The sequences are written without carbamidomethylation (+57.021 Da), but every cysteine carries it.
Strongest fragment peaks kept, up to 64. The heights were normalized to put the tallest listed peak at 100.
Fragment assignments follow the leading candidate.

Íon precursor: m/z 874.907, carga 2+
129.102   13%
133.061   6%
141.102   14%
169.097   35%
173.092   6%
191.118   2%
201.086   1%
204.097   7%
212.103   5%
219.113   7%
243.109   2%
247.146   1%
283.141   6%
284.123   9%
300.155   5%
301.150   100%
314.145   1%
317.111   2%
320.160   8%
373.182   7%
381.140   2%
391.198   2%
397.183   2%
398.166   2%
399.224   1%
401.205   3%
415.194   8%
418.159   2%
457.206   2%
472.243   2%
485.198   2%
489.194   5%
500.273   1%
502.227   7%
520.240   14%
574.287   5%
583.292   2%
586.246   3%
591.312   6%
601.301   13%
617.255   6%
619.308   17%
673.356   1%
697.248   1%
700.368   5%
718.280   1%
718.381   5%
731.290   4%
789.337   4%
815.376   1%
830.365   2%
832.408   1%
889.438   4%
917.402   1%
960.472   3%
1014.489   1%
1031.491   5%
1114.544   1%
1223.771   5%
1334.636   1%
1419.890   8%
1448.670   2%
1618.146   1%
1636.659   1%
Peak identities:
m/z 133.061: y1
m/z 141.102: PA-CO internal
m/z 169.097: PA internal
m/z 173.092: AT internal
m/z 191.118: a2
m/z 201.086: AE internal
m/z 204.097: y2
m/z 212.103: NP internal
m/z 219.113: b2
m/z 243.109: NGA internal
m/z 283.141: y3-H2O
m/z 284.123: y3-NH3
m/z 300.155: AEV internal
m/z 301.150: y3
m/z 314.145: NGAA internal
m/z 317.111: SDN internal
m/z 320.160: b3
m/z 373.182: b4-H2O
m/z 391.198: b4
m/z 397.183: y4-H2O
m/z 398.166: y4-NH3
m/z 399.224: AEVV internal
m/z 401.205: TAEV internal
m/z 415.194: y4
m/z 418.159: TSDN internal
m/z 502.227: b5-H2O
m/z 520.240: b5
m/z 591.312: a6
m/z 601.301: b6-H2O
m/z 617.255: y6
m/z 619.308: b6
m/z 700.368: b7-H2O
m/z 718.381: b7
m/z 789.337: y8
m/z 832.408: b8
m/z 889.438: b9
m/z 917.402: y10
m/z 960.472: b10
m/z 1014.489: b11-NH3
m/z 1114.544: b12-H2O
m/z 1334.636: b14
m/z 1448.670: b15
Ranked matches: {"FATAEVVNGAATSDNPAN": 0.99}
Molecular formula: C73H113N21O29; Cleavages seen: 14 of 17; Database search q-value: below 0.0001; Protein: TRAM domain-containing protein (NVIE_003690, A0A060HGU0); Taxon: Nitrososphaera viennensis; Observed mass: 1747.799 Da; Order not fixed by the main ion series: F1-A2, A11-T12, S13-D14

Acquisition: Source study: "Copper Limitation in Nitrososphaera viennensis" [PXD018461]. Taxon: Nitrososphaera viennensis EN76. The sample: strain: EN76; material: cells; treatment: copper limitation (TETA chelator); time: 13 days; extract: TRIzol protein extract. The digesting enzyme was trypsin. Instrument: Q Exactive Plus. The peak lists were processed by MaxQuant, which moves fragments of known charge to their 1+ m/z.